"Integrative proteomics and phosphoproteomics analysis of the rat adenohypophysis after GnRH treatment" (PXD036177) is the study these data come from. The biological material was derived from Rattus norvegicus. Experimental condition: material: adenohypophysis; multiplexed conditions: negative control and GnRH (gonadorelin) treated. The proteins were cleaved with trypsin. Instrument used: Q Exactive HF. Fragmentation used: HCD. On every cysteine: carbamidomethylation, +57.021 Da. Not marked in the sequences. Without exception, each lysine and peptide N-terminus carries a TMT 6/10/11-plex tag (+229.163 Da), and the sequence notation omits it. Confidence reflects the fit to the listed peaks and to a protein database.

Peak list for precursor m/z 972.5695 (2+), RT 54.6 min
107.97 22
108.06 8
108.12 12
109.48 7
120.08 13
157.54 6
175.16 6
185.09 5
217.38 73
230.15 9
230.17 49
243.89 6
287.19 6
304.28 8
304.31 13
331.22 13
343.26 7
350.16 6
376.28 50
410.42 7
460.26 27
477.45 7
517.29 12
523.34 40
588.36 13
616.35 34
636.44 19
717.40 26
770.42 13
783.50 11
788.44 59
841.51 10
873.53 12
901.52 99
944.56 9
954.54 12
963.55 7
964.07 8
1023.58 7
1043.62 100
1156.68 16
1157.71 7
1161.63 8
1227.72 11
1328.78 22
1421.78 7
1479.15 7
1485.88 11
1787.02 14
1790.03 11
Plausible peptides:
1. TEGVTALPYFLFK (prob. 0.99)
Molecular formula: C89[13C]8H148N16[15N]2O23 | Calculated mass: 1943.1174 Da | Precursor error: +3.6 ppm | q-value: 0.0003 | Observed mass: 1943.124 Da
Peak annotations:
107.97 22 unknown
108.06 8 unknown
108.12 12 unknown
109.48 7 unknown
120.08 13 Imm-F
157.54 6 unknown
175.16 6 unknown
185.09 5 unknown
217.38 73 unknown
230.15 9 unknown
230.17 49 cleaved tag
243.89 6 unknown
287.19 6 unknown
304.28 8 unknown
304.31 13 unknown
331.22 13 b1
343.26 7 unknown
350.16 6 unknown
376.28 50 y1
410.42 7 unknown
460.26 27 b2
477.45 7 unknown
517.29 12 b3
523.34 40 y2
588.36 13 a4
616.35 34 b4
636.44 19 y3
717.40 26 b5
770.42 13 b6-H2O
783.50 11 y4
788.44 59 b6
841.51 10 unknown
873.53 12 a7
901.52 99 b7
944.56 9 unknown
954.54 12 unknown
963.55 7 parent-H2O^2
964.07 8 parent-NH3^2
1023.58 7 unknown
1043.62 100 y6
1156.68 16 y7
1157.71 7 unknown
1161.63 8 b9
1227.72 11 y8
1328.78 22 y9
1421.78 7 b11
1479.15 7 unknown
1485.88 11 unknown
1787.02 14 unknown
1790.03 11 unknown